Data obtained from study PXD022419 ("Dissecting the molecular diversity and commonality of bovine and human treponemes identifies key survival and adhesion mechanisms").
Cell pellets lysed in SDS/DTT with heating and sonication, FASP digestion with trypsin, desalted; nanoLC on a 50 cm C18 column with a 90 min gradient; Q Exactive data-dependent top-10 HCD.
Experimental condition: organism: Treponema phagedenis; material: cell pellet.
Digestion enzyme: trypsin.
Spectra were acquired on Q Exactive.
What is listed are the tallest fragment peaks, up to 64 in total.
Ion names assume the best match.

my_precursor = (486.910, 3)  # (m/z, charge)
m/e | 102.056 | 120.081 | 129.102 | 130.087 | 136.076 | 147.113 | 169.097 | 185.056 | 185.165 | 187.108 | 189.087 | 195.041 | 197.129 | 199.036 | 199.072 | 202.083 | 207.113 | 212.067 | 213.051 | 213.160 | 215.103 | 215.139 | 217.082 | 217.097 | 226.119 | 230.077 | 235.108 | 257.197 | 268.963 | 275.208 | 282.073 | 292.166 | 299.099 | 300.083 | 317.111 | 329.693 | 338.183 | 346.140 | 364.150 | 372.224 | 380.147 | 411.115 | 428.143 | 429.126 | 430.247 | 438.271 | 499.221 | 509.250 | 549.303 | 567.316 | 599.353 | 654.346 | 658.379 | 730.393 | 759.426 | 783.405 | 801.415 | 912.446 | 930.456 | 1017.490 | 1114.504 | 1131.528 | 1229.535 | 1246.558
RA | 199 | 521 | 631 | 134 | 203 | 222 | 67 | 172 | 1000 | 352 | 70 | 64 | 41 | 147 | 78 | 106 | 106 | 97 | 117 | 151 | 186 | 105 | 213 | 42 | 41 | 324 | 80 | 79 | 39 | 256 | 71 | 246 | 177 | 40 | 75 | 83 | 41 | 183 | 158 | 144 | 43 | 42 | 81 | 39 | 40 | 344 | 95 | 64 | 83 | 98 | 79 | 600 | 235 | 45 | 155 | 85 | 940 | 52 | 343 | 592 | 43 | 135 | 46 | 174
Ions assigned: 147.113 [y1]; 275.208 [y2]; 438.271 [y3]; 567.316 [y4]; 654.346 [y5]; 801.415 [y6]; 930.456 [y7]; 1017.490 [y8]; 509.250 [y8^2+]; 1131.528 [y9]; 1246.558 [y10]; 213.160 [b2]; 129.102 [y1-H2O]; 130.087 [y1-NH3]; 257.197 [y2-H2O]; 549.303 [y4-H2O]; 783.405 [y6-H2O]; 912.446 [y7-H2O]; 1114.504 [y9-NH3]; 1229.535 [y10-NH3]; 185.165 [a2]; 187.108 [internal VD-CO]; 189.087 [internal SE-CO]; 199.072 [internal SE-H2O]; 202.083 [internal NS]; 207.113 [internal FS-CO]; 215.103 [internal VD]; 217.082 [internal SE]; 217.097 [internal FS-H2O]; 230.077 [internal DN]; 235.108 [internal FS]; 292.166 [internal YK]; 299.099 [internal DNS-H2O]; 317.111 [internal DNS]; 346.140 [internal SEF-H2O]; 364.150 [internal SEF]; 380.147 [internal SEY]; 102.056 [imm(E)]; 120.081 [imm(F)]; 136.076 [imm(Y)]
Possible peptides:
1. LVDNSEFSEYKK (0.99)
Calculated mass: 1457.7038 Da
Intensity explained: 82%
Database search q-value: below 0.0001